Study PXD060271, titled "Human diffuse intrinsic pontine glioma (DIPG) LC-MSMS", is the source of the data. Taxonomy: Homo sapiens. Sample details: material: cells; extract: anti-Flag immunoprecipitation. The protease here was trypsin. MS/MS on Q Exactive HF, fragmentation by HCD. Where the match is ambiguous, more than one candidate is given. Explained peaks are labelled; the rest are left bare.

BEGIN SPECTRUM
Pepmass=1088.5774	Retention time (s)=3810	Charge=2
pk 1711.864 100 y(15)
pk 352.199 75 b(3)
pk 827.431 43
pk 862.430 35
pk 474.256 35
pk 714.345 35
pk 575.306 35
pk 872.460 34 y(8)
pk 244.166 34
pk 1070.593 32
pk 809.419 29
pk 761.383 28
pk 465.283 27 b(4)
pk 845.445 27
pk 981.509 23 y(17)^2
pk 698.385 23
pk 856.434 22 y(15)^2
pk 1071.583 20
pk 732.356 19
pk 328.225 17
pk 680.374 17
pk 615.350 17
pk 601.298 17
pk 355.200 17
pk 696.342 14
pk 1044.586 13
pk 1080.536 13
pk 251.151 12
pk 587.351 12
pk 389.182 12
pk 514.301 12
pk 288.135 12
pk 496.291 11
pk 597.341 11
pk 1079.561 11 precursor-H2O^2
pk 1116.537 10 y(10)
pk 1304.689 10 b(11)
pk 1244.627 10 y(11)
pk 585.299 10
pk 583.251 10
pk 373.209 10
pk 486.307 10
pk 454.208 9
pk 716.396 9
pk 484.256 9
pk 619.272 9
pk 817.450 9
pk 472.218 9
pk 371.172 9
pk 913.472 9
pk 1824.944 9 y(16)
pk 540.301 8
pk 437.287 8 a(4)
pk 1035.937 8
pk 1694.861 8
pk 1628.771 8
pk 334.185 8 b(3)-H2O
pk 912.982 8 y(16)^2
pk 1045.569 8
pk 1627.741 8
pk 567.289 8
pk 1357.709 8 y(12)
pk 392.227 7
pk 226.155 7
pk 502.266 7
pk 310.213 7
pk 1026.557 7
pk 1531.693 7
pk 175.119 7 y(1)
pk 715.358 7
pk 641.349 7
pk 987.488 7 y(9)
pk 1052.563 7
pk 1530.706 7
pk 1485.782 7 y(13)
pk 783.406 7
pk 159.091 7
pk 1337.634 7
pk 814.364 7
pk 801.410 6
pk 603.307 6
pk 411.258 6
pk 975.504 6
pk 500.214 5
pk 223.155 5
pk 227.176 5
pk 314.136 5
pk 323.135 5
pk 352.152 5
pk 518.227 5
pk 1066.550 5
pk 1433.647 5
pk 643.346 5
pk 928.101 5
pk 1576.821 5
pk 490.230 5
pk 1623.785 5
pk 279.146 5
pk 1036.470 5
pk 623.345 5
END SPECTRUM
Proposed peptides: {"TIHLPEQLKEDGTLPTNNR": "99%"}
Molecular formula: C93H154N28O32
Theoretical neutral mass: 2175.1284 Da
Precursor error: +5.4 ppm
Explained intensity: 28%
Cleavages seen: 10 of 18
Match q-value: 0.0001
Source protein: Testis-expressed protein 10 (TEX10, Q9NXF1)
Location: 37-55
Organism: Homo sapiens
Measured neutral mass: 2175.140 Da
Order not shown by the fragments: T1-I2, P5-E6, G12-N18